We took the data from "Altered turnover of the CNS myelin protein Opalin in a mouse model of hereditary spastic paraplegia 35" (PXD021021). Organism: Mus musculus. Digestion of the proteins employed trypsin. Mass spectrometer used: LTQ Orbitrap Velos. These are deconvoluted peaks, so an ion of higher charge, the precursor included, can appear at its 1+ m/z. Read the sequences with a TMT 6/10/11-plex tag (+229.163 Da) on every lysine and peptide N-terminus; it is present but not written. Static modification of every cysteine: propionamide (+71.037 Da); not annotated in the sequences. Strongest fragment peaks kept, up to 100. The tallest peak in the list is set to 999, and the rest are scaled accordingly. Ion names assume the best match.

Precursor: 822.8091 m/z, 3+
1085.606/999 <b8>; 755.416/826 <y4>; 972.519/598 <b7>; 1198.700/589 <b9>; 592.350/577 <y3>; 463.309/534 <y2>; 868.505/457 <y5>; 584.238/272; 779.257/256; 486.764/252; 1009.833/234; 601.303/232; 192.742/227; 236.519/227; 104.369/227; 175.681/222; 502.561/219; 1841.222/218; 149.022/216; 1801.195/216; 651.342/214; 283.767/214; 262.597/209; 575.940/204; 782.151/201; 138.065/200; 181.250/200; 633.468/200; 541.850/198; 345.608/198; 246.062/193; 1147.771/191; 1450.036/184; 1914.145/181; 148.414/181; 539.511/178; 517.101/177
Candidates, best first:
1) LDTEGINLLSSLLLYESK [0.90]
Mods: only the fixed ones | Elemental formula: C106[13C]8H190N22[15N]2O35 | Error: +0.8 ppm | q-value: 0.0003 | From protein: Cyclin-dependent kinase 18 (Cdk18, Q04899) | Position in protein: 371-388 | Stretches of unproven order: L1-N7, S10-L13, S17-K18